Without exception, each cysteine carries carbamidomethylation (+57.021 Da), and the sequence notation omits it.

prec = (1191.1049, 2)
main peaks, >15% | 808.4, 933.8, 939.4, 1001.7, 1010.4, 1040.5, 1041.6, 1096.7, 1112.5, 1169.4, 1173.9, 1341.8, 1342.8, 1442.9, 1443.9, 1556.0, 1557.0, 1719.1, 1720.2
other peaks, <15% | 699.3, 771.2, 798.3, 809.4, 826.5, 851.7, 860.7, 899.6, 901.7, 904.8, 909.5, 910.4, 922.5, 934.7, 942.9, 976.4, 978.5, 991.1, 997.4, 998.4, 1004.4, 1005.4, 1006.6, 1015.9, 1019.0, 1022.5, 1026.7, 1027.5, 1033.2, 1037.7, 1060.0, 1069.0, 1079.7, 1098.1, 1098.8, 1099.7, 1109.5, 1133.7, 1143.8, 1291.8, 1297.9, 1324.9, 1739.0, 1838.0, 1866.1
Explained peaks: 798.3 is a8, 808.4 is b8-H2O, 826.5 is b8, 901.7 is y8, 922.5 is b9-NH3, 933.8 is y16 2+, 939.4 is b9, 991.1 is y17 2+, 1015.9 is y9, 1022.5 is b10-H2O, 1026.7 is y18 2+, 1040.5 is b10, 1112.5 is y20 2+, 1143.8 is y10, 1324.9 is y12-NH3, 1341.8 is y12, 1342.8 is y12 13C, 1442.9 is y13, 1443.9 is y13 13C, 1556.0 is y14, 1557.0 is y14 13C, 1719.1 is y15, 1720.2 is y15 13C, 1739.0 is b16, 1838.0 is b17, 1866.1 is y16
First choice: TGGNADFYITPTKNEEVQAVVK (firm)
PTMs: none | Chemical formula: C105H165N27O36 | Theoretical neutral mass: 2380.1911 Da | Matched intensity: 60% | Organism: Staphylococcus aureus | Neutral mass: 2380.195 Da | Stretches of unproven order: T1-G2, G3-N4, P11-T12, Q18-K22

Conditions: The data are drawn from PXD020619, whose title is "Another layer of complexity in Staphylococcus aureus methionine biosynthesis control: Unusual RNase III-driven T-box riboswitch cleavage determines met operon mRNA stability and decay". organism=Staphylococcus aureus subsp. aureus str. Newman. The peptides come from proteins digested with trypsin. Fragmentation: CID. The fragment scans are low resolution (about ±0.5 m/z).